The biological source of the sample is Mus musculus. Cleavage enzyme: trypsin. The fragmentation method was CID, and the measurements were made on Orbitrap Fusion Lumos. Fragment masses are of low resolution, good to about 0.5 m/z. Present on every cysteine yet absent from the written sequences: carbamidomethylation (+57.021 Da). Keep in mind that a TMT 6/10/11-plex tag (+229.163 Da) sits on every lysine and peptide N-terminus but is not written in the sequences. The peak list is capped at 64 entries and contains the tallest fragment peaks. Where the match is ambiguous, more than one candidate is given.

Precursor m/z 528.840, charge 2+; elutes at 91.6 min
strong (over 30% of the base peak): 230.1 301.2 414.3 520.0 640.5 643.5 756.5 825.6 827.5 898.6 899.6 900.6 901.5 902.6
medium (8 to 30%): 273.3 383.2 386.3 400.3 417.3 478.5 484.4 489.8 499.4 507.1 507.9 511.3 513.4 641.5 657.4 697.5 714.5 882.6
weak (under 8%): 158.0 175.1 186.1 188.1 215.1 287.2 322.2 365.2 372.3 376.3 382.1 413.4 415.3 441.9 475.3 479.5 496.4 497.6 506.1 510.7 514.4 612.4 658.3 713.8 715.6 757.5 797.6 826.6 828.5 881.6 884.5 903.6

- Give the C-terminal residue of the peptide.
  Arginine [R].

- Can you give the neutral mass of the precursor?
  The m/z less the proton mass (1.00728), all multiplied by 2, is 1055.665 Da.

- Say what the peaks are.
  {"y1 +R": 175.1, "y4 +GQG": 417.3, "y6 +LI": 643.5, "y6++": 322.2, "y7 +L": 756.5, "b1 +A": 301.2, "b2 +L": 414.3, "b4 +LI": 640.5, "b5 +G": 697.5, "b6 +Q": 825.6, "b7 +G": 882.6, "y2-NH3": 215.1, "y4-NH3": 400.3, "a1": 273.3, "a2": 386.3, "a3": 499.4, "a6": 797.6, "p-H2O++": 520.0, "b2 M+1": 415.3, "b4 M+1": 641.5, "y7 M+1": 757.5, "b6 M+1": 826.6}

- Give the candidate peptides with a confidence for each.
  ALLIGQGR (98%)

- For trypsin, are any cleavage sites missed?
  No missed cleavages.

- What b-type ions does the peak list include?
  b1, b2, b4, b5, b6 and b7.